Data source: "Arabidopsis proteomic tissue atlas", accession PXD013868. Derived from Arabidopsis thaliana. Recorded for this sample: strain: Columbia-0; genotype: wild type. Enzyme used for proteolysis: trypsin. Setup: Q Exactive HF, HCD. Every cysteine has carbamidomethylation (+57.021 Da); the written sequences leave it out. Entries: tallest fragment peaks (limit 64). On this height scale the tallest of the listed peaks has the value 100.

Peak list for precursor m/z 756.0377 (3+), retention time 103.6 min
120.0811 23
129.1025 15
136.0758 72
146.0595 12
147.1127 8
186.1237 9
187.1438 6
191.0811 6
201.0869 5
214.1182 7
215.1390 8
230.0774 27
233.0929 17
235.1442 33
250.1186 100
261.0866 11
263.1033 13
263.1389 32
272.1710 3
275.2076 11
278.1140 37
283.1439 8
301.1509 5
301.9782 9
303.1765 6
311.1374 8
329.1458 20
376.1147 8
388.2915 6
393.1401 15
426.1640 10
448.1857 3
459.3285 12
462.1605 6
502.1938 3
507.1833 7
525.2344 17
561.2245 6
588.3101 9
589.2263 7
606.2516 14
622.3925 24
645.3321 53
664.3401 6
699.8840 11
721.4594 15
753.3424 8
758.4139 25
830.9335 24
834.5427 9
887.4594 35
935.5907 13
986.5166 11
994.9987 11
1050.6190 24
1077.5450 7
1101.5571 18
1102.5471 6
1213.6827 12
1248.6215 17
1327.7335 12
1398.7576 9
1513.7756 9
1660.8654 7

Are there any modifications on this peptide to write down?
Negative.

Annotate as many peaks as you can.
- y1 +K, 147.1127
- y2 +K, 275.2076
- y3 +L, 388.2915
- y4 +A, 459.3285
- y5 +Y, 622.3925
- y6 +V, 721.4594
- y7 +L, 834.5427
- y8 +T, 935.5907
- y9 +D, 1050.6190
- y10 +Y, 1213.6827
- y11 +N, 1327.7335
- y12 +A, 1398.7576
- y12²⁺, 699.8840
- y13 +D, 1513.7756
- y14 +F, 1660.8654
- y14²⁺, 830.9335
- y17²⁺ +DNV, 994.9987
- b2 +NY, 278.1140
- b3 +D, 393.1401
- b4 +N, 507.1833
- b5 +V, 606.2516
- y1-H2O, 129.1025
- b2-NH3, 261.0866
- b3-NH3, 376.1147
- b5-NH3, 589.2263
- a2, 250.1186
- int NV-CO, 186.1237
- int TL-CO, 187.1438
- int NV, 214.1182
- int TL, 215.1390
- int DN, 230.0774
- int FD, 263.1033
- int DNV, 329.1458
- int FDAN, 448.1857
- imm F, 120.0811
- imm Y, 136.0758

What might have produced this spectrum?
NYDNVFDANYDTLVYALKK
Certainty: very strong
Probably co-isolated: VYFDVEIGGEVAGR (2+), giving b2 263.1389, y3 303.1765, b4 525.2344, y6 588.3101, y7 645.3321, b6 753.3424, y8 758.4139, y9 887.4594, y11 1101.5571, y12 1248.6215